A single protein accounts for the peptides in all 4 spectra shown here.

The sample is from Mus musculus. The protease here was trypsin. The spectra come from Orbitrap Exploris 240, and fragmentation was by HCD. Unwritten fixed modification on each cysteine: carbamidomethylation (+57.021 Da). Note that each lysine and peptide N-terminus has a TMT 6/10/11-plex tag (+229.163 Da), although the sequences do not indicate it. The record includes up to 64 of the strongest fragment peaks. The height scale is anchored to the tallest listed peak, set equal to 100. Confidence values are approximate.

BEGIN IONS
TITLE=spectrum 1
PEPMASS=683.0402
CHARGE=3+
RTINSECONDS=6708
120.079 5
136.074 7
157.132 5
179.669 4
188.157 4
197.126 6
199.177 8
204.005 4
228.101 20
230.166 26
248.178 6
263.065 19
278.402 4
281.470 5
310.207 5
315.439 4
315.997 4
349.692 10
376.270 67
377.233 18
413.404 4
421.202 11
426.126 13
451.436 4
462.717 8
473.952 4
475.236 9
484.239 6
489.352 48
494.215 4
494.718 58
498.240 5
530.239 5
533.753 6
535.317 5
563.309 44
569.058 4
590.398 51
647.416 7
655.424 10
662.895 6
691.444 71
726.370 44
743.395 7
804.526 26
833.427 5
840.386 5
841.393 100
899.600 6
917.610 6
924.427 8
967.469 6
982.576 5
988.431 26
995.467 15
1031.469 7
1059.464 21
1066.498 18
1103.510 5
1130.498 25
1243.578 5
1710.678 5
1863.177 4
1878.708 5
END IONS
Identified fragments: 841.393 (b_4) | 691.444 (y_4) | 376.270 (y_1) | 590.398 (y_3) | 489.352 (y_2) | 563.309 (b_2) | 726.370 (b_3) | 804.526 (y_5) | 230.166 (cleaved tag) | 988.431 (b_5) | 1130.498 (b_7) | 1059.464 (b_6) | 263.065 (DM[+15.9949] internal) | 1066.498 (b_7-CH4SO) | 377.233 (b_1) | 995.467 (b_6-CH4SO) | 426.126 (YDM[+15.9949] internal) | 924.427 (b_5-CH4SO) | 136.074 (Imm-Y) | 1031.469 (a_6) | 899.600 (y_6-H2O) | 917.610 (y_6) | 1243.578 (b_8) | 120.079 (Imm-F) | 535.317 (a_2)
First choice: FWYDM[+15.9949]AALLTTIK [99%]

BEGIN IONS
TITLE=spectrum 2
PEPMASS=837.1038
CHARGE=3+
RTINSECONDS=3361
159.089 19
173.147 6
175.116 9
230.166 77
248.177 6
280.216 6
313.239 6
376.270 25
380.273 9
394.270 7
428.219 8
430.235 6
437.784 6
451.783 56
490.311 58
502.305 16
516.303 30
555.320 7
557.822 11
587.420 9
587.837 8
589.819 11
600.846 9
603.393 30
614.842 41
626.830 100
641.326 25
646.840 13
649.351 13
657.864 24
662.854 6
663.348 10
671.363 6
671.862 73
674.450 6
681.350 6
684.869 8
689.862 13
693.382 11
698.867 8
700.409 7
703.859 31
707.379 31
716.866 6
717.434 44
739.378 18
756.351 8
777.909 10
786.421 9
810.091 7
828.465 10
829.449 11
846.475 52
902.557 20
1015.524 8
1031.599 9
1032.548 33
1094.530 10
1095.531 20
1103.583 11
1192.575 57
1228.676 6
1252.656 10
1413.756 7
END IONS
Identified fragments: 230.166 (cleaved tag) | 490.311 (y_2) | 451.783 (b_4^2) | 846.475 (y_5) | 717.434 (y_4) | 1032.548 (y_6) | 703.859 (b_8^2) | 603.393 (y_3) | 516.303 (b_5^2) | 376.270 (y_1) | 902.557 (b_4) | 159.089 (Imm-W) | 739.378 (b_9^2) | 646.840 (b_7^2) | 589.819 (b_6^2) | 829.449 (y_5-NH3) | 1103.583 (y_7) | 828.465 (y_5-H2O) | 1031.599 (b_5) | 587.420 (b_1) | 1015.524 (y_6-NH3) | 1413.756 (b_9-CH4SO) | 700.409 (y_4-NH3) | 394.270 (b_3^2) | 1228.676 (b_7-CH4SO) | 674.450 (b_2)
First choice: KSIDEM[+15.9949]NNAWENLNK [99%]

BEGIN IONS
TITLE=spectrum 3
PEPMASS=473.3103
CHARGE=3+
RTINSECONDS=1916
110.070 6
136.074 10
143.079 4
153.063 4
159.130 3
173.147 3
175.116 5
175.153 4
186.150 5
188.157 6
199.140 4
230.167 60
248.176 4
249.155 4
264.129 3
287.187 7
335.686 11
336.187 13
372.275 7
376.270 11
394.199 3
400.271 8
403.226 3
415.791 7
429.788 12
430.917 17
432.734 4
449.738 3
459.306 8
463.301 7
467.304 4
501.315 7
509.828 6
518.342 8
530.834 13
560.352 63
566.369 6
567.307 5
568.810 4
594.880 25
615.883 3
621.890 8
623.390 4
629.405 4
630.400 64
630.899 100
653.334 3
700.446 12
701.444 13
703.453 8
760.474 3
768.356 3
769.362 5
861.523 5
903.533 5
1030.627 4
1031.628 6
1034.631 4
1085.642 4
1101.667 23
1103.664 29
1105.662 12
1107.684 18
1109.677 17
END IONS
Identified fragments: 560.352 (y_3) | 230.167 (cleaved tag) | 429.788 (b_4^2) | 376.270 (y_1) | 459.306 (y_4^2) | 400.271 (b_2) | 372.275 (a_2) | 501.315 (b_3) | 463.301 (y_2) | 287.187 (b_1) | 509.828 (y_5^2) | 566.369 (y_6^2) | 467.304 (prec-H2O^3)
First choice: GLTKPSK [99%]

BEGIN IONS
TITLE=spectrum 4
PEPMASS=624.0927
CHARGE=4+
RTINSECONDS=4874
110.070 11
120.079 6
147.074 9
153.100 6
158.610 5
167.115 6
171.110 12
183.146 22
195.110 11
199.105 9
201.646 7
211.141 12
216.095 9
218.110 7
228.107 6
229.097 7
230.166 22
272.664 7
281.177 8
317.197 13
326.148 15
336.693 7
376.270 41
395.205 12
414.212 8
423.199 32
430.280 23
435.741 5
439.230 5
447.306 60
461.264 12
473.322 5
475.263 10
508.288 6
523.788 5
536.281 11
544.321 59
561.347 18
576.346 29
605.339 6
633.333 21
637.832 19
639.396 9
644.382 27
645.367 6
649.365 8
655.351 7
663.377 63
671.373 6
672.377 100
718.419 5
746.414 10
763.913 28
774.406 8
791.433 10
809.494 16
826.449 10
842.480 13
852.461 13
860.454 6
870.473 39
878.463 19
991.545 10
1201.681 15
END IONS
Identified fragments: 672.377 (b_4) | 663.377 (y_4) | 447.306 (y_2) | 544.321 (b_3) | 376.270 (y_1) | 870.473 (b_6) | 423.199 (PPPM internal) | 576.346 (y_3) | 763.913 (y_12^2) | 644.382 (a_4) | 430.280 (b_2) | 230.166 (cleaved tag) | 183.146 (PI-CO internal) | 633.333 (PPPMPI internal) | 878.463 (y_6) | 326.148 (PPM internal) | 1201.681 (y_9) | 852.461 (b_6-H2O) | 842.480 (a_6) | 317.197 (b_1) | 171.110 (PT-CO internal) | 211.141 (PI internal) | 195.110 (PP internal) | 536.281 (PPMPI internal) | 791.433 (y_5) | 991.545 (y_7) | 216.095 (SQ internal) | 199.105 (PT internal) | 774.406 (y_5-NH3) | 649.365 (PPMPIL internal) | 229.097 (PM internal) | 655.351 (b_4-NH3) | 645.367 (y_4-H2O) | 860.454 (y_6-H2O) | 167.115 (PP-CO internal) | 439.230 (PMPI internal)
First choice: SLNQPTPPPMPILSQSEAK [99%]

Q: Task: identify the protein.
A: Microtubule-actin cross-linking factor 1, isoforms 6/7 (Macf1, Q69ZZ9).